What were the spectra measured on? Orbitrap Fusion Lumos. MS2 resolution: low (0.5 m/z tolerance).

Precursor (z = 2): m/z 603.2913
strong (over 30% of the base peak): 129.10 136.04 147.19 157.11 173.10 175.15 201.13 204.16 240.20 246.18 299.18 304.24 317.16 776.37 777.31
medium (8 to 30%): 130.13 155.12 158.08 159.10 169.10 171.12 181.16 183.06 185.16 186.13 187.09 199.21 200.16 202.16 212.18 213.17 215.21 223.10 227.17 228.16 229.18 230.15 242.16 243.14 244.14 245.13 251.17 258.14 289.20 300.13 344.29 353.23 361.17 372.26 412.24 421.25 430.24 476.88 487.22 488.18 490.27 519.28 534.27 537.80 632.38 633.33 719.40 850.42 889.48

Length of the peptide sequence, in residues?
10 residues in total.

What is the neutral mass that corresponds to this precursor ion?
1204.568 Da [(m/z − 1.00728) × 2].

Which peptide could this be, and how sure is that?
EPEEFSK[Acetyl]AAR 90%

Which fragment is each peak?
157.11 y1-H2O
175.15 y1
199.21 a2
227.17 b2
229.18 y2-NH3
246.18 y2
299.18 y3-H2O
317.16 y3
487.22 y4
490.27 y8++
632.38 b5
719.40 b6
850.42 y7
889.48 b7

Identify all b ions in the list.
b2, b5, b6 and b7.